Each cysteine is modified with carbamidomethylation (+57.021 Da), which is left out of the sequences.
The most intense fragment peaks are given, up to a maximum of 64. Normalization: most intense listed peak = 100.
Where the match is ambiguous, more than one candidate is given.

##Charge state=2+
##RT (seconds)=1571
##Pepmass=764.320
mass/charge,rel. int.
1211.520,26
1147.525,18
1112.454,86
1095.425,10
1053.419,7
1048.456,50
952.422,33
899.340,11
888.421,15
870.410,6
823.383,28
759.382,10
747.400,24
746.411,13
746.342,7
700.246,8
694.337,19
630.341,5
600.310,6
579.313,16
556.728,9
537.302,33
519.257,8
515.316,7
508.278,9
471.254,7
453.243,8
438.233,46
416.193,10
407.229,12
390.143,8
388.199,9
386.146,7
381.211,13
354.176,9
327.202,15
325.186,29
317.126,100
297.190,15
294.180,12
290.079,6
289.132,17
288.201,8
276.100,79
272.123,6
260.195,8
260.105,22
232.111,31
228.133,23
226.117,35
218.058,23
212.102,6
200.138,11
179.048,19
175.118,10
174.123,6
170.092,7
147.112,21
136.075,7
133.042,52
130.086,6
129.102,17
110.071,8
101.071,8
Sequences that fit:
* VGCVCEEDATM(ox)IK, very likely
Elemental formula: C60H102N16O24S3
Calculated monoisotopic mass: 1526.6415 Da
Explained intensity: 49%
Bond coverage: 10 of 12
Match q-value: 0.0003
Protein match: Cytochrome c oxidase subunit 5B, mitochondrial-like (LOC116293576, A0A6P8HW62)
Residues: 97-109
Residues whose order the peaks leave open: V1-C3
Annotation: 129.102 a2, 130.086 y1-NH3, 133.042 imm. C(cam), 147.112 y1, 260.195 y2, 289.132 a3, 317.126 b3, 388.199 a4, 407.229 y3, 416.193 b4, 508.278 y4, 515.316 y5-CH4SO, 556.728 y9 2+, 579.313 y5, 630.341 y6-CH4SO, 694.337 y6, 759.382 y7-CH4SO, 823.383 y7, 888.421 y8-CH4SO, 952.422 y8, 1048.456 y9-CH4SO, 1095.425 y9-NH3, 1112.454 y9, 1147.525 y10-CH4SO, 1211.520 y10

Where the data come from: organism=Actinia fragacea. The sample: extract: SDT buffer protein extract, trypsin digest. The digest was prepared with trypsin. Setup: Q Exactive HF, HCD.